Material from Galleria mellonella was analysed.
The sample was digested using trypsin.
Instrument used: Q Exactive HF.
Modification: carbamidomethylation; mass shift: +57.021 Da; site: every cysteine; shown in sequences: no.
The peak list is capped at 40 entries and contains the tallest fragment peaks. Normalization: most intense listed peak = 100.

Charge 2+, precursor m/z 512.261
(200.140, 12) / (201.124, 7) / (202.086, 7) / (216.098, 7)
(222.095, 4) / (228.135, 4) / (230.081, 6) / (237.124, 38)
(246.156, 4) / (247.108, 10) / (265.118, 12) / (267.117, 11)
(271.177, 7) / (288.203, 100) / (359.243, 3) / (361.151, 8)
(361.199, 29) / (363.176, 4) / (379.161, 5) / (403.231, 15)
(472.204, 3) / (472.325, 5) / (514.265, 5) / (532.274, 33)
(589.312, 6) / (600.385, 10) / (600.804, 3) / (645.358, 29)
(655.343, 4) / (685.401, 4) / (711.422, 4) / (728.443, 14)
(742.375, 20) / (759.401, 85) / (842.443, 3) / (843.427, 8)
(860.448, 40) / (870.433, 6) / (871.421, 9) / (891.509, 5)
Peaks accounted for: 288.203 (y2) | 403.231 (y3) | 532.274 (y4) | 645.358 (y5) | 759.401 (y6) | 860.448 (y7) | 265.118 (b2) | 379.161 (b3) | 271.177 (y2-17) | 514.265 (y4-18) | 742.375 (y6-17) | 842.443 (y7-18) | 843.427 (y7-17) | 247.108 (b2-18) | 361.151 (b3-18) | 237.124 (a2) | 200.140 (internal NI-28) | 216.098 (internal TN) | 228.135 (internal NI) | 472.204 (internal NIED)
Call: YTNIEDLR
Estimated probability: 99%
Modifications: none | Monoisotopic mass: 1022.5033 Da | Share of listed intensity explained: 75% | Bond coverage: 6 of 7 | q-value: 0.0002 | Protein: Transferrin (LOC113509694, Q6UQ29) | Protein positions: 465-472 | Protein's organism: Galleria mellonella